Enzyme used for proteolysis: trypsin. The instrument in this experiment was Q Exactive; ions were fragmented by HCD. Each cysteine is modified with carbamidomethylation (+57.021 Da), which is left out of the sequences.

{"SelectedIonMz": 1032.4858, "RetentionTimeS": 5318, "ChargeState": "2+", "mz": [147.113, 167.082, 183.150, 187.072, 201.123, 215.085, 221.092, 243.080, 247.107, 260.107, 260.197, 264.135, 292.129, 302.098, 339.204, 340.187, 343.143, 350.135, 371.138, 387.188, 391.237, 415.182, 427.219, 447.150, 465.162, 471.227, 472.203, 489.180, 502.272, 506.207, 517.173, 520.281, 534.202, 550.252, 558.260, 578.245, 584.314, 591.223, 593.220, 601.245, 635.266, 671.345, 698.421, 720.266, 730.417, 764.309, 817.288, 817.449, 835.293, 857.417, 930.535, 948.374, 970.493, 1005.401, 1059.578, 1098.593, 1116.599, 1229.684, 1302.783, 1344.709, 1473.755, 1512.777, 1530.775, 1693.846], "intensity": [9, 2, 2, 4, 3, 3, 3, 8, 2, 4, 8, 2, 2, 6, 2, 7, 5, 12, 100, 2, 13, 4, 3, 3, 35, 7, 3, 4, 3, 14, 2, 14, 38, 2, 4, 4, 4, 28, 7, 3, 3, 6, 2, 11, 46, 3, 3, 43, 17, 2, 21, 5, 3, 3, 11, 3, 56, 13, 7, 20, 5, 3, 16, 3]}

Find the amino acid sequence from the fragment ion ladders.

The precursor at m/z 1032.4858, charge 2+, has a neutral mass of 2062.957 Da.

y ladder, starting at 19.018 for water plus a proton, read from the C-terminus:
y1 147.113: +128.095 = K
y2 260.197: +113.084 = L/I
y3 391.237: +131.040 = M
y4 520.281: +129.044 = E
y6 730.417: +210.136 = a gap that could be L/I + P
y7 817.449: +87.032 = S
y8 930.535: +113.086 = L/I
y9 1059.578: +129.043 = E
y10 1116.599: +57.021 = G
y11 1229.684: +113.085 = L/I
y12 1344.709: +115.025 = D
y13 1473.755: +129.046 = E
y14 1530.775: +57.020 = G
y15 1693.846: +163.071 = Y
Last y -> MH+ (whole peptide): 370.12 = an unread stretch

b ions, from the N-terminus, starting at a proton (1.007):
b(n) 243.080: +242.073 = an unread stretch
b(n) 371.138: +128.058 = Q
b(n) 534.202: +163.064 = Y
b(n) 591.223: +57.021 = G
b(n) 720.266: +129.043 = E
b(n) 835.293: +115.027 = D
b(n) 948.374: +113.081 = L/I
b(n) 1005.401: +57.027 = G

That gives [242.073]QYGEDLGELS[210.136]EMLK; these steps do not settle the rest. I and L are not distinguished.

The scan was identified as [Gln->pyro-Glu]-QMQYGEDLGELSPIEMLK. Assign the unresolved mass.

242.073 Da is [Gln->pyro-Glu]-QM, whose residues add up to 242.073.
210.136 Da is PI, whose residues add up to 210.137.
The whole peptide comes to 2062.959 Da, against 2062.957 measured.

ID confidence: 99%
Peaks accounted for: y1 (147.113); y2 (260.197); y3 (391.237); y4 (520.281); y6 (730.417); y7 (817.449); y8 (930.535); y9 (1059.578); y10 (1116.599); y11 (1229.684); y12 (1344.709); y13 (1473.755); y14 (1530.775); y15 (1693.846); b2 (243.080); b3 (371.138); b4 (534.202); b5 (591.223); b6 (720.266); b7 (835.293); b8 (948.374); b9 (1005.401); y4-18 (502.272); y10-18 (1098.593); b4-17 (517.173); b7-18 (817.288); a2 (215.085); a3 (343.143); a4 (506.207); int GE (187.072); int LS (201.123); int YG (221.092); int MQ (260.107); int QY-28 (264.135); int QY (292.129); int GED (302.098); int PIE (340.187); int YGE (350.135); int GELS (387.188); int GEDL (415.182); int ELSP (427.219); int YGED (465.162); int PIEM (471.227); int PIEML (584.314)